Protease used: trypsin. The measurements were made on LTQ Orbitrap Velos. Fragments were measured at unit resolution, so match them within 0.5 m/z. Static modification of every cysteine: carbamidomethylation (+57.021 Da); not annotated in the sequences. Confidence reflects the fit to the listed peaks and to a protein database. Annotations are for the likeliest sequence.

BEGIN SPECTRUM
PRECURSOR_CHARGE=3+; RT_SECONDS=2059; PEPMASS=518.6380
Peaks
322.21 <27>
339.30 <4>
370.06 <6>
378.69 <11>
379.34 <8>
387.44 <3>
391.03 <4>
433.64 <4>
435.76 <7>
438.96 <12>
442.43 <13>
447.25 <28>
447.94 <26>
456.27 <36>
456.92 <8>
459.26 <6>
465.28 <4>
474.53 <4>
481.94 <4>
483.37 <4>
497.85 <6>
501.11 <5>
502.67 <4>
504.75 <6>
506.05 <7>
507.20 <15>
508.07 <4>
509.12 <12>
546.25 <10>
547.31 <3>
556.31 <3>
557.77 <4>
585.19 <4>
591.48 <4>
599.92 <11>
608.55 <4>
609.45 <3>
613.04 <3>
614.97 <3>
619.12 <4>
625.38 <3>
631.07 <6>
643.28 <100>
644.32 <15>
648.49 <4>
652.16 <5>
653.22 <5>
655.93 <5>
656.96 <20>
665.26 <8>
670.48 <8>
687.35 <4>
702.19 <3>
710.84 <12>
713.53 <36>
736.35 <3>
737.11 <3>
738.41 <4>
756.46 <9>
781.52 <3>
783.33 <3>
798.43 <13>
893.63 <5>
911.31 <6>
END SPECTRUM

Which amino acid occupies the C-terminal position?
R, arginine.

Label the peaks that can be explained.
y6 at 643.28, y12++ at 713.53, b7++ at 456.27, b7-H2O++ at 447.25, y6++ at 322.21, y11++ at 656.96, y6 13C at 644.32, y9++ at 507.20, b6 at 798.43, y7++ at 378.69, y10++ at 599.92, y5 at 546.25, y7 at 756.46, y4 at 459.26, b8++ at 504.75, y5 13C at 547.31

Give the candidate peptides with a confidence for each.
KLNWQKLPSNVAR
Confidence: secure, 99%
Alternative assignments: none in contention

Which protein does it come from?
Inverted formin-2 (INF2, Q27J81), residues 566 to 578.

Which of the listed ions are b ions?
b6, b7 and b8.

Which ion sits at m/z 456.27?
mz=456.27; ion=b7++; description=the first 7 residues (KLNWQKL), charge 2+